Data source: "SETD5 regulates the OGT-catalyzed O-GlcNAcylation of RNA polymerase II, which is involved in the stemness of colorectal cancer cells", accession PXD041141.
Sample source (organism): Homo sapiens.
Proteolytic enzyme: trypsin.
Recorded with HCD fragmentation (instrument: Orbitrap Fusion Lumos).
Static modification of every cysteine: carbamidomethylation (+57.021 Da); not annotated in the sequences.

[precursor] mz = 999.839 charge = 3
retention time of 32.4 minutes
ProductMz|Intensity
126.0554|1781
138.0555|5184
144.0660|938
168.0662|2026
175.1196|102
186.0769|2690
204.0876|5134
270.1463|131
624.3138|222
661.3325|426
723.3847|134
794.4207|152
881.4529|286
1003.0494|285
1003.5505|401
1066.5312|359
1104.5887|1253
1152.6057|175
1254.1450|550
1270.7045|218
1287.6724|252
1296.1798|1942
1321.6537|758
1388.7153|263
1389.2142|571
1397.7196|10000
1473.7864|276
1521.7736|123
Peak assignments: HexNAc fragment 138.0555; HexNAc fragment 144.0660; HexNAc-2H2O 168.0662; y1+ 175.1196; HexNAc-H2O 186.0769; HexNAc 204.0876; b3-H2O+ 270.1463; y5+ 624.3138; y13++ 661.3325; y6+ 723.3847; y7+ 794.4207; y8+ 881.4529; y19++ 1003.0494; y19++ isotope 1003.5505; y10+ 1066.5312; y22++ 1152.6057; b12+ 1270.7045; Y0++ 1296.1798; y13+ 1321.6537; Y1++ 1397.7196; y15+ 1521.7736
Plausible peptides:
1. SSLPSDLRTISLPSAGQSAVYQASR with O-linked sugar of composition HexNAc2 (+406.159 Da) (unlocalised) (fairly high, 90%)